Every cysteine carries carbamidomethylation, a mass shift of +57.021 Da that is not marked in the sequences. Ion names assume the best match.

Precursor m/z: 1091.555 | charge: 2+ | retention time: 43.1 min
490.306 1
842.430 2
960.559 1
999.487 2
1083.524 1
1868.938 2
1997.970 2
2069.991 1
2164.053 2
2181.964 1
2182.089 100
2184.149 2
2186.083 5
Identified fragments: 490.306: y4, 960.559: y8, 1868.938: y16, 1997.970: y17, 999.487: y17 2+, 2182.089: precursor
Likeliest peptide: IAEGESFTCNIKENVLMVK - 0.60

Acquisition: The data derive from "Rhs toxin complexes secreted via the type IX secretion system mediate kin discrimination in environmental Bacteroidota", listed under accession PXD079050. Sample: Chryseobacterium nematophagum. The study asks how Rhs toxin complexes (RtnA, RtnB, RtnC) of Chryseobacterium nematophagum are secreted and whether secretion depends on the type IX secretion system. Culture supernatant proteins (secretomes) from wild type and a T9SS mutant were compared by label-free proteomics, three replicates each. Recorded for this sample: material: culture supernatant (secreted proteins); genotype: wild type; time: overnight culture; extract: TCA precipitation. Peptides were generated by digestion with trypsin. Mass spectrometer used: timsTOF HT.